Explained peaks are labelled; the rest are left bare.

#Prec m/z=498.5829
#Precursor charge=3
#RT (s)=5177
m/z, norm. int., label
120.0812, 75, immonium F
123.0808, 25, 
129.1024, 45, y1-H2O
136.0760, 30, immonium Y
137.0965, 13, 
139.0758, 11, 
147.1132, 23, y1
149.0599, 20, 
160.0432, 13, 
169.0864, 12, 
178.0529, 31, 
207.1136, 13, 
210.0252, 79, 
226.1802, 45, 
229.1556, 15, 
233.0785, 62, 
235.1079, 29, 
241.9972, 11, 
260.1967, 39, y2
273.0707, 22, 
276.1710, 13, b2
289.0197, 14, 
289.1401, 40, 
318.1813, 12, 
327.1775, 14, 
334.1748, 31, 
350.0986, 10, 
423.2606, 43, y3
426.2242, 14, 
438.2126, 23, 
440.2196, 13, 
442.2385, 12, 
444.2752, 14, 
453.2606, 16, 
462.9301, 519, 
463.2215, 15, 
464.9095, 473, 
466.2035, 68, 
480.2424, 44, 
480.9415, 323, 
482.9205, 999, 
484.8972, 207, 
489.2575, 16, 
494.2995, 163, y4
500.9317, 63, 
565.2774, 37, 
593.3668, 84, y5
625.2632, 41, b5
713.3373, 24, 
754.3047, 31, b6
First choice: FKSM[+15.9949]DEFVAYLK (confidence 0.90)
Modifications: oxidation on M4 | Molecular formula: C70H104N14O20S | Monoisotopic mass: 1492.7272 Da | Share of listed intensity explained: 15% | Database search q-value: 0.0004 | Protein: Uncharacterized protein (CHLRE_01g010400v5, A8HP72) | Protein's organism: Chlamydomonas reinhardtii | Measured neutral mass: 1492.727 Da | Order not fixed by the main ion series: F1-K2, S3-D5

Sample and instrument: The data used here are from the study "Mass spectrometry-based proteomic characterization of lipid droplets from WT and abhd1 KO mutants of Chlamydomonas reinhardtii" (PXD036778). The sample was obtained from Chlamydomonas reinhardtii. Sample conditions: material: isolated lipid droplets; treatment: nitrogen starvation; genotype: wild type. The protease used was trypsin. The spectra were recorded on Q Exactive HF.